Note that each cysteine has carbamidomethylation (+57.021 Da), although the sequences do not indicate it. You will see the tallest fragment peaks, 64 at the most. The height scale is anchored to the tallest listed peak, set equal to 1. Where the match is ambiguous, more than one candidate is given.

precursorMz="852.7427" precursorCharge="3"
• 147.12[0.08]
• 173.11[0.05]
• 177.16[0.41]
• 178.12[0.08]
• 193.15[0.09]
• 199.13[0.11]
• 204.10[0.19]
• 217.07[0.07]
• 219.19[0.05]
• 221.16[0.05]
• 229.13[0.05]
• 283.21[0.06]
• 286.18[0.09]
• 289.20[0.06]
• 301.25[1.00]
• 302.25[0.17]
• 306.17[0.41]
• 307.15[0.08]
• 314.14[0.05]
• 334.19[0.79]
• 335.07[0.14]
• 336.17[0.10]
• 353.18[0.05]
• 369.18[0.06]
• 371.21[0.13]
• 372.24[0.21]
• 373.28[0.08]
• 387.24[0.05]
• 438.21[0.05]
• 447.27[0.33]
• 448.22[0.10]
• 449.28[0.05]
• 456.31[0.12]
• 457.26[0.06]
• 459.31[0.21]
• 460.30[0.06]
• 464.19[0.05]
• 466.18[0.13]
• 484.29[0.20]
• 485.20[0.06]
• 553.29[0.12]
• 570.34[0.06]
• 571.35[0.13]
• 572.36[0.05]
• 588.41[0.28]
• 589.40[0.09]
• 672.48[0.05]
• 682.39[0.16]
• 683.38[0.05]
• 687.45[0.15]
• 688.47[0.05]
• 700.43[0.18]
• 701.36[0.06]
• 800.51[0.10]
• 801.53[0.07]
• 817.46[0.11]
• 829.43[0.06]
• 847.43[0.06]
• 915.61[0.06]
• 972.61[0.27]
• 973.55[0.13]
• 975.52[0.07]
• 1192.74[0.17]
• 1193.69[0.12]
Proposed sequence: GFEIPTN(+0.98)GLSEFAGYGDLVESAPGK
ID confidence: 90%
Elemental formula: C115H170N26O40; Cleavages seen: 14 of 24; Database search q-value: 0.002; Precursor neutral mass: 2555.206 Da; Order taken from the database: G1-E3, P5-G8, L9-A13, G14-Y15
What each peak is:
- 147.12: y1
- 177.16: a2
- 204.10: y2
- 283.21: y3-H2O
- 301.25: y3
- 306.17: a3
- 334.19: b3
- 372.24: y4
- 447.27: b4
- 448.22: b4 13C
- 459.31: y5
- 460.30: y5 13C
- 570.34: y6-H2O
- 571.35: y6-NH3
- 572.36: y6-NH3 13C
- 588.41: y6
- 589.40: y6 13C
- 687.45: y7
- 688.47: y7 13C
- 800.51: y8
- 817.46: b8
- 915.61: y9
- 972.61: y10
- 973.55: y10 13C
- 1192.74: y12
- 1193.69: y12 13C

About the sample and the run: The digest was prepared with trypsin. The fragments were produced by HCD. Fragment tolerance: 0.5 m/z.